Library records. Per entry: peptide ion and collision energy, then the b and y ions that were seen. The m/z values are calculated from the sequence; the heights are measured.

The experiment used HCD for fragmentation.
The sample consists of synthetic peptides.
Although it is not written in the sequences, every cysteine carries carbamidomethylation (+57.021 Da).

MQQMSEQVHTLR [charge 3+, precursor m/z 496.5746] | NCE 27
175.1190: I = 17 "y1"
260.1064: I = 98 "b2"
263.6584: I = 11 "y4^2+"
288.2030: I = 9 "y2"
313.1927: I = 4 "y5^2+"
377.2219: I = 9 "y6^2+"
388.1649: I = 22 "b3"
389.2507: I = 37 "y3"
441.7432: I = 13 "y7^2+"
485.2592: I = 76 "y8^2+"
526.3096: I = 70 "y4"
550.7795: I = 100 "y9^2+"
614.8088: I = 91 "y10^2+"
625.3780: I = 30 "y5"
678.8381: I = 15 "y11^2+"
753.4366: I = 22 "y6"
882.4792: I = 13 "y7"
969.5112: I = 46 "y8"
1100.5518: I = 11 "y9"

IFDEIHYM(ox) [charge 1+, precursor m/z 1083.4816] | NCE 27
261.1598: I = 2 "b2"
329.1166: I = 12 "y2"
376.1867: I = 6 "b3"
466.1755: I = 100 "y3"
505.2293: I = 34 "b4"
579.2595: I = 20 "y4"
618.3134: I = 16 "b5"
708.3021: I = 10 "y5"
755.3723: I = 92 "b6"
823.3291: I = 8 "y6"
918.4356: I = 64 "b7"
970.3975: I = 4 "y7"

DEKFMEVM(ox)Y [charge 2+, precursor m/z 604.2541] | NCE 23
182.0812: I = 57 "y1"
245.0768: I = 15 "b2"
329.1166: I = 88 "y2"
373.1718: I = 9 "b3"
390.6653: I = 4 "b6^2+"
428.1850: I = 26 "y3"
440.1995: I = 23 "b7^2+"
482.2194: I = 3 "y7^2+"
513.7172: I = 54 "b8^2+"
520.2402: I = 13 "b4"
557.2276: I = 9 "y4"
651.2807: I = 28 "b5"
688.2681: I = 6 "y5"
780.3232: I = 46 "b6"
835.3365: I = 8 "y6"
879.3917: I = 100 "b7"
963.4315: I = 20 "y7"
1026.4271: I = 55 "b8"

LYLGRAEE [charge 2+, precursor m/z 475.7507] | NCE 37
148.0604: I = 3 "y1"
277.1547: I = 10 "b2"
348.1401: I = 1 "y3"
504.2412: I = 2 "y4"
561.2627: I = 36 "y5"
674.3468: I = 100 "y6"
837.4101: I = 33 "y7"

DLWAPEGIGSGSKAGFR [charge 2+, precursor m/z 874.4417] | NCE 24
415.1976: I = 56 "b3"
486.2347: I = 44 "b4"
631.8280: I = 100 "y13^2+"
667.3466: I = 44 "y14^2+"
760.3862: I = 22 "y15^2+"
816.9283: I = 11 "y16^2+"
866.4479: I = 67 "y9"
1036.5535: I = 11 "y11"
1262.6488: I = 100 "y13"
1333.6859: I = 11 "y14"

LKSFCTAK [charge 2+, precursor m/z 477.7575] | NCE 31
147.1128: I = 11 "y1"
218.1499: I = 4 "y2"
242.1863: I = 11 "b2"
319.1976: I = 6 "y3"
329.2183: I = 2 "b3"
421.2155: I = 27 "y7^2+"
479.2282: I = 8 "y4"
626.2966: I = 9 "y5"
713.3287: I = 100 "y6"
841.4236: I = 11 "y7"

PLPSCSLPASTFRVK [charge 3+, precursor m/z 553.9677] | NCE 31
147.1128: I = 8 "y1"
211.1441: I = 19 "b2"
246.1812: I = 1 "y2"
369.2189: I = 4 "y6^2+"
453.2638: I = 25 "y8^2+"
549.3508: I = 8 "y4"
555.2595: I = 3 "b5"
633.3372: I = 6 "y11^2+"
642.2916: I = 13 "b6"
650.3984: I = 9 "y5"
676.8532: I = 8 "y12^2+"
707.8610: I = 1 "b13^2+"
725.3796: I = 51 "y13^2+"
737.4304: I = 27 "y6"
755.3756: I = 5 "b7"
781.9216: I = 2 "y14^2+"
808.4676: I = 16 "y7"
905.5203: I = 100 "y8"
1010.4976: I = 1 "b10"
1018.6044: I = 4 "y9"
1105.6365: I = 6 "y10"
1265.6671: I = 3 "y11"
1352.6991: I = 1 "y12"

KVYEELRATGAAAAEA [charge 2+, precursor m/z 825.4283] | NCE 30
219.0975: I = 13 "y2"
228.1707: I = 14 "b2"
290.1347: I = 10 "y3"
361.1718: I = 6 "y4"
391.2340: I = 6 "b3"
432.2089: I = 4 "y5"
520.2766: I = 4 "b4"
545.7982: I = 6 "b9^2+"
574.3090: I = 4 "b10^2+"
609.8275: I = 28 "b11^2+"
645.3461: I = 82 "b12^2+"
649.3192: I = 5 "b5"
680.8646: I = 100 "b13^2+"
716.3832: I = 79 "b14^2+"
732.3522: I = 3 "y9"
761.3808: I = 4 "y15^2+"
762.4033: I = 3 "b6"
780.9045: I = 51 "b15^2+"
888.4534: I = 7 "y10"
918.5043: I = 7 "b7"
989.5414: I = 6 "b8"
1001.5374: I = 12 "y11"
1090.5891: I = 8 "b9"
1130.5801: I = 11 "y12"
1147.6106: I = 6 "b10"
1218.6477: I = 8 "b11"
1259.6227: I = 9 "y13"
1289.6848: I = 13 "b12"
1360.7219: I = 12 "b13"
1422.6859: I = 22 "y14"
1431.7590: I = 8 "b14"
1521.7544: I = 7 "y15"

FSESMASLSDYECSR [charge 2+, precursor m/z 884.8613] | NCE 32
175.1190: I = 7 "y1"
235.1077: I = 17 "b2"
262.1510: I = 6 "y2"
364.1503: I = 8 "b3"
422.1816: I = 17 "y3"
451.1823: I = 12 "b4"
551.2242: I = 11 "y4"
582.2228: I = 2 "b5"
653.2599: I = 3 "b6"
714.2875: I = 49 "y5"
740.2920: I = 2 "b7"
829.3145: I = 26 "y6"
916.3465: I = 88 "y7"
1029.4305: I = 47 "y8"
1116.4626: I = 100 "y9"
1187.4998: I = 89 "y10"
1318.5402: I = 27 "y11"
1405.5723: I = 28 "y12"
1534.6149: I = 6 "y13"
1621.6469: I = 3 "y14"

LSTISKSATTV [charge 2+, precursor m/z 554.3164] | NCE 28
118.0863: I = 17 "y1"
201.1234: I = 38 "b2"
219.1339: I = 40 "y2"
302.1711: I = 13 "b3"
320.1816: I = 4 "y3"
403.7346: I = 2 "y8^2+"
415.2551: I = 4 "b4"
445.2531: I = 68 "b9^2+"
454.2584: I = 5 "y9^2+"
495.7769: I = 1 "b10^2+"
497.7744: I = 1 "y10^2+"
502.2871: I = 2 "b5"
606.3457: I = 16 "y6"
630.3821: I = 1 "b6"
693.3777: I = 100 "y7"
717.4141: I = 2 "b7"
788.4512: I = 9 "b8"
806.4618: I = 36 "y8"
889.4989: I = 22 "b9"
907.5095: I = 52 "y9"
990.5466: I = 8 "b10"
994.5415: I = 32 "y10"

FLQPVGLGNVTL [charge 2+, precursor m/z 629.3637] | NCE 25
132.1019: I = 32 "y1"
233.1496: I = 100 "y2"
261.1598: I = 27 "b2"
389.2183: I = 75 "b3"
503.2824: I = 14 "y5"
585.3395: I = 34 "b5"
616.3665: I = 8 "y6"
642.3610: I = 20 "b6"
673.3879: I = 36 "y7"
755.4450: I = 40 "b7"
812.4665: I = 9 "b8"
869.5091: I = 78 "y9"
926.5094: I = 39 "b9"
1025.5779: I = 96 "b10"
1126.6255: I = 12 "b11"

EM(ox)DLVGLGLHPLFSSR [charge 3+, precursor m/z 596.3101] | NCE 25
277.0853: I = 3 "b2"
353.6978: I = 1 "y6^2+"
392.1122: I = 2 "b3"
422.2272: I = 5 "y7^2+"
478.7693: I = 1 "y8^2+"
505.1963: I = 2 "b4"
507.2800: I = 17 "y9^2+"
563.8220: I = 6 "y10^2+"
592.3328: I = 100 "y11^2+"
641.8669: I = 47 "y12^2+"
698.4090: I = 7 "y13^2+"
706.3882: I = 12 "y6"
755.9225: I = 19 "y14^2+"
843.4471: I = 3 "y7"

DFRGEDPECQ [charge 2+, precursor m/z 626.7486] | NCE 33
147.0764: I = 80 "y1"
263.1026: I = 2 "b2"
307.1071: I = 55 "y2"
360.6510: I = 3 "b6^2+"
409.1774: I = 10 "b7^2+"
419.2037: I = 8 "b3"
473.6987: I = 6 "b8^2+"
533.2025: I = 11 "y4"
553.7140: I = 2 "b9^2+"
605.2678: I = 28 "b5"
720.2947: I = 100 "b6"
817.3475: I = 7 "b7"
946.3901: I = 39 "b8"
990.3945: I = 1 "y8"
1106.4208: I = 8 "b9"

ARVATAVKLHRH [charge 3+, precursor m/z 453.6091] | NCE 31
156.0768: I = 24 "y1"
225.1220: I = 11 "y3^2+"
228.1455: I = 3 "b2"
281.6641: I = 23 "y4^2+"
312.1779: I = 31 "y2"
327.2139: I = 3 "b3"
345.7115: I = 30 "y5^2+"
395.2458: I = 10 "y6^2+"
398.2510: I = 4 "b4"
449.2368: I = 96 "y3"
455.7953: I = 26 "b9^2+"
481.2881: I = 10 "y8^2+"
499.2987: I = 14 "b5"
524.3247: I = 12 "b10^2+"
562.3209: I = 100 "y4"
566.3409: I = 7 "y10^2+"
570.3358: I = 96 "b6"
602.3753: I = 31 "b11^2+"
669.4042: I = 90 "b7"
690.4158: I = 47 "y5"
789.4842: I = 5 "y6"
797.4992: I = 20 "b8"